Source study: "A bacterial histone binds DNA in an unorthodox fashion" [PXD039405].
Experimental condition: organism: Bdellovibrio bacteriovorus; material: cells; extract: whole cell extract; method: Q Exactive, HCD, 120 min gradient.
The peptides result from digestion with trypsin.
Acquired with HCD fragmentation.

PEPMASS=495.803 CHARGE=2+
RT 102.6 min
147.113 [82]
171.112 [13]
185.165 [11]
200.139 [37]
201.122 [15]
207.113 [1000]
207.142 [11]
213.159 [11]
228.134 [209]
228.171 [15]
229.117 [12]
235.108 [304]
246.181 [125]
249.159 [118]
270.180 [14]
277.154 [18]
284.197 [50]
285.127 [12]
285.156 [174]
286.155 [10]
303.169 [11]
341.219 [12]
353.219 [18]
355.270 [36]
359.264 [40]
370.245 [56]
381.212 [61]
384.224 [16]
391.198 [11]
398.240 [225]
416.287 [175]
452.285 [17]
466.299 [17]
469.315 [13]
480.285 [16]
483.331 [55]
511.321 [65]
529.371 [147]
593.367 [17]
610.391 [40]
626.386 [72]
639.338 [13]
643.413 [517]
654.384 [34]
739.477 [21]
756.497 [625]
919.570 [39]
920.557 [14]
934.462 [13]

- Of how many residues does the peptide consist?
  Peptide length = 9 residues.

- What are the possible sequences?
  AYINLGLVK
Assignment confidence: high

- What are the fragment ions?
  147.113 = y1, 246.181 = y2, 359.264 = y3, 416.287 = y4, 529.371 = y5, 643.413 = y6, 756.497 = y7, 235.108 = b2, 228.171 = y2-H2O, 626.386 = y6-NH3, 739.477 = y7-NH3, 207.113 = a2, 171.112 = internal LG, 185.165 = internal LV-CO, 200.139 = internal IN-CO, 213.159 = internal LV, 228.134 = internal IN, 249.159 = internal YI-CO, 270.180 = internal GLV, 277.154 = internal YI, 284.197 = internal LGL, 285.156 = internal NLG, 341.219 = internal INL, 391.198 = internal YIN, 398.240 = internal INLG